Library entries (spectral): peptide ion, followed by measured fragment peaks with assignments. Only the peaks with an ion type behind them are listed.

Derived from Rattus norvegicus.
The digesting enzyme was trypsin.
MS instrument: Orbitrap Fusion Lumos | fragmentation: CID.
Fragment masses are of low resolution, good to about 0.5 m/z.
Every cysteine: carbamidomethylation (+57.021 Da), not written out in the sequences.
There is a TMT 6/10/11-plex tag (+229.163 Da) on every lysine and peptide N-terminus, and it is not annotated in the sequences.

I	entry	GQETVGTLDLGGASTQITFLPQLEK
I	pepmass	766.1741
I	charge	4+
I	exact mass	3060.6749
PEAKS
(376.33 202) [y1]; (422.39 1000) [y5^2]; (478.89 228) [y6^2]; (505.37 287) [y2]; (552.41 64) [y7^2]; (618.43 173) [y3];
(659.44 79) [y9^2]; (679.50 191) [b12^2]; (715.04 291) [b13^2]; (744.43 152) [b5]; (745.40 72) [b5 iso1]; (749.39 90) [b14-H2O^2];
(799.93 102) [b15-H2O^2]; (843.53 587) [y5]; (844.45 126) [y5 iso1]; (853.21 127) [y13^2]; (863.89 75) [b16-H2O^2]; (881.40 92) [y14^2];
(910.21 374) [y15^2]; (929.70 263) [b17^2]; (966.70 65) [y16^2]; (971.20 130) [b18-H2O^2]; (980.26 240) [b18^2]; (1015.59 75) [b8];
(1024.20 79) [y17^2]; (1044.80 685) [b19-H2O^2]; (1110.17 461) [b20^2]
Confidence: 99%

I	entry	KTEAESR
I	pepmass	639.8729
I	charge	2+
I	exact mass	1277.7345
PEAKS
(262.15 414) [y2]; (462.19 196) [y4]; (553.05 128) [b6^2]; (587.44 86) [b1]; (591.28 27) [y5]; (631.13 1000) [precursor-H2O^2];
(688.46 37) [b2]; (692.32 56) [y6]; (789.53 29) [a3]; (817.52 236) [b3]; (888.59 42) [b4]; (989.62 67) [a5];
(1017.65 825) [b5]; (1018.60 31) [b5 iso1]; (1086.73 27) [b6-H2O]; (1104.68 111) [b6]; (1105.66 26) [b6 iso1]
Confidence: 98%